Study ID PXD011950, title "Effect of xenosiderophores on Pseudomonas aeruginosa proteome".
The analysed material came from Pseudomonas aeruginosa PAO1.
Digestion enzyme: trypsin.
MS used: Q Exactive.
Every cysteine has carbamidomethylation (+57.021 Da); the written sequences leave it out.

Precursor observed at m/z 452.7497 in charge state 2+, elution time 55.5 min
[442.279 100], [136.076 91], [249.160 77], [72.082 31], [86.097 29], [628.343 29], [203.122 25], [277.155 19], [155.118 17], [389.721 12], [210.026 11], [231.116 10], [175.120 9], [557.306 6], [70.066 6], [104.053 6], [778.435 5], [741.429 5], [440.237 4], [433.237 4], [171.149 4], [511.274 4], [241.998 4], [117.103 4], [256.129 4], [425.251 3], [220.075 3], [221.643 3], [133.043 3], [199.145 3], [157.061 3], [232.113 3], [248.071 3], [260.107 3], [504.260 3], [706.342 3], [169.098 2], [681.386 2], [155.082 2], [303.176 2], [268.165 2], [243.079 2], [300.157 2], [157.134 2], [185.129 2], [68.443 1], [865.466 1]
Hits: {"YLADPAVR": "99%"}
Mass error: +3.8 ppm | Bonds covered: 5 of 7
Annotation: y1 = 175.120, y4 = 442.279, y4(2+) = 221.643, y5 = 557.306, y6 = 628.343, y7 = 741.429, b2 = 277.155, y4-NH3 = 425.251, a2 = 249.160, internal LA-CO = 157.134, internal PA = 169.098, internal LA = 185.129, internal PAV = 268.165, internal LAD = 300.157, immonium P = 70.066, immonium V = 72.082, immonium L/I = 86.097, immonium Y = 136.076
Probable co-eluting peptide: VMVCSPGLAHQR [z=3] - b2 = 231.116, y2 = 303.176, y3 = 440.237, y4 = 511.274, y6 = 681.386, y7 = 778.435, y8 = 865.466